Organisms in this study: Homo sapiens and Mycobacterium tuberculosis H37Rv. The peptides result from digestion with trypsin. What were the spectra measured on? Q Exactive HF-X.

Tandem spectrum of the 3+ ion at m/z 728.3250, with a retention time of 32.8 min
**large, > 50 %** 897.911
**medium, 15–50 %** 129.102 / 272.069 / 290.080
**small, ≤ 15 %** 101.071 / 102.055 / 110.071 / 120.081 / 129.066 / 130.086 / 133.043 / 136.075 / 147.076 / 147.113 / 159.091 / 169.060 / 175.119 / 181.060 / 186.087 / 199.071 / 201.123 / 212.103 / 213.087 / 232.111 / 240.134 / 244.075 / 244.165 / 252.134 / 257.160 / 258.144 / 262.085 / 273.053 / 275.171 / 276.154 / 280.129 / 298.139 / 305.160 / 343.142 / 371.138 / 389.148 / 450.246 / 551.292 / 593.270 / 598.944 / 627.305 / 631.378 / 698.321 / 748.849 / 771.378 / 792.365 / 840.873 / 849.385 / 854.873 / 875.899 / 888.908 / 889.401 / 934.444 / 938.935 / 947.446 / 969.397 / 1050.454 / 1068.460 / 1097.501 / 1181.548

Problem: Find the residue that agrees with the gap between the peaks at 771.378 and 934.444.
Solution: The interval measures 163.066 and matches tyrosine (Y), residue mass 163.063.

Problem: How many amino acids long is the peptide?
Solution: 18 residues.

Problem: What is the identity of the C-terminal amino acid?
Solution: R, arginine.

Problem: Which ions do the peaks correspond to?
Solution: internal GA-CO (101.071) | a1 (102.055) | immonium F (120.081) | internal GA (129.066) | immonium C(cam) (133.043) | immonium Y (136.075) | y1 (175.119) | internal PN (212.103) | a2 (262.085) | b2-H2O (272.069) | b2 (290.080) | y2-NH3 (305.160) | b3-H2O (371.138) | b3 (389.148) | y4 (450.246) | y5 (551.292) | y15^3+ (598.944) | y10^2+ (627.305) | internal PNSNER (698.321) | y12^2+ (748.849) | y7 (771.378) | y13^2+ (792.365) | y14-NH3^2+ (840.873) | y14^2+ (849.385) | y15-H2O^2+ (888.908) | y15-NH3^2+ (889.401) | y15^2+ (897.911) | y8 (934.444) | y16-NH3^2+ (938.935) | y16^2+ (947.446) | b9-H2O (1068.460) | y9 (1097.501)

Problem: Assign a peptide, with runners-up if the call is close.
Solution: EC(cam)VPNSNERYYGYTGAFR
Certainty: confident, 99%